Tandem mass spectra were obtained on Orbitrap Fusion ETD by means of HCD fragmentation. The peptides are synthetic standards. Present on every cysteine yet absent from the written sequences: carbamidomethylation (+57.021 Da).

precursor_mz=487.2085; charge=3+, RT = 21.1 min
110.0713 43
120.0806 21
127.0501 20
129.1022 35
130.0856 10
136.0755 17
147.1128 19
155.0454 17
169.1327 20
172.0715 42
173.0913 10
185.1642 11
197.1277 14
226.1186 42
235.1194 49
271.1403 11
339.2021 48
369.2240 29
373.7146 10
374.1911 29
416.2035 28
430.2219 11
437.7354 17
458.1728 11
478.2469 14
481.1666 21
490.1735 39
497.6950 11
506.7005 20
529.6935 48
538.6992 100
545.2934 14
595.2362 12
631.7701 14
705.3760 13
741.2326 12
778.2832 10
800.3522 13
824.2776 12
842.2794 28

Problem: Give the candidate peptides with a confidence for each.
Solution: GNVIPHTYCDHM(ox)
Confidence in the match: 98%

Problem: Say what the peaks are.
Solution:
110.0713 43 imm. H
120.0806 21 n/a
127.0501 20 n/a
129.1022 35 n/a
130.0856 10 n/a
136.0755 17 imm. Y
147.1128 19 n/a
155.0454 17 b2-NH3
169.1327 20 n/a
172.0715 42 b2
173.0913 10 n/a
185.1642 11 n/a
197.1277 14 n/a
226.1186 42 n/a
235.1194 49 internal-PH
271.1403 11 b3
339.2021 48 n/a
369.2240 29 n/a
373.7146 10 n/a
374.1911 29 n/a
416.2035 28 n/a
430.2219 11 n/a
437.7354 17 n/a
458.1728 11 y7-CH4SO^2
478.2469 14 n/a
481.1666 21 y7-H2O^2
490.1735 39 y7^2
497.6950 11 n/a
506.7005 20 y8-CH4SO^2
529.6935 48 y8-H2O^2
538.6992 100 y8^2
545.2934 14 n/a
595.2362 12 y9^2
631.7701 14 n/a
705.3760 13 n/a
741.2326 12 y5
778.2832 10 y6-CH4SO
800.3522 13 n/a
824.2776 12 n/a
842.2794 28 y6

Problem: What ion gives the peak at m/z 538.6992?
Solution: Ion: y8^2. m/z: 538.6992. Corresponds to the last 8 residues (PHTYCDHM), charge 2+.